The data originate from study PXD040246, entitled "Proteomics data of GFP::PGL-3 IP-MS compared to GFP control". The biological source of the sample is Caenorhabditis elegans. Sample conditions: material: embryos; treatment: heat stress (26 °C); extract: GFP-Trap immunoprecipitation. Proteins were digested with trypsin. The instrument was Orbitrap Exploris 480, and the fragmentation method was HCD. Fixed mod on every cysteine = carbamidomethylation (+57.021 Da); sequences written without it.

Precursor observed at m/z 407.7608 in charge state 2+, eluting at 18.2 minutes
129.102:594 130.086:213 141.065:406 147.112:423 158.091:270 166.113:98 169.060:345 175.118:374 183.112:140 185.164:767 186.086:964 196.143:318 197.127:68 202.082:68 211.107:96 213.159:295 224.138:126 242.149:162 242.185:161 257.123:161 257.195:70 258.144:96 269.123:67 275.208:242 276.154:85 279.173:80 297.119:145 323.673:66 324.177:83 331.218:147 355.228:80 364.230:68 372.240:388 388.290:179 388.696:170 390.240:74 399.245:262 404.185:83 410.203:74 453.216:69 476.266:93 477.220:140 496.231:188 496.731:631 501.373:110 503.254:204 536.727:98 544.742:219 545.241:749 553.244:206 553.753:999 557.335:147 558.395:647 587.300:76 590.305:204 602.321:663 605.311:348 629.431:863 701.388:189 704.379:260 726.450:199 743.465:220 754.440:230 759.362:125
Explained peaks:
* 147.112 = y1+
* 275.208 = y2+
* 388.290 = y3+
* 501.373 = y4+
* 558.395 = y5+
* 629.431 = y6+
* 372.240 = y7++
* 186.086 = b2+
* 257.123 = b3+
* 129.102 = y1-H2O+
* 130.086 = y1-NH3+
* 257.195 = y2-H2O+
* 726.450 = y7-NH3+
* 169.060 = b2-NH3+
* 297.119 = b4-NH3+
* 410.203 = b5-NH3+
* 158.091 = a2+
* 399.245 = parent-NH3++
* 242.149 = internal AGL
Peptide call: ANAGLLKK - 0.99
Monoisotopic mass: 813.5072 Da
Share of listed intensity explained: 39%
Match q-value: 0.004
Protein match: Proliferating cell nuclear antigen (pcn-1, O02115)
Residues: 7-14
Cleavage: one end was not made by the enzyme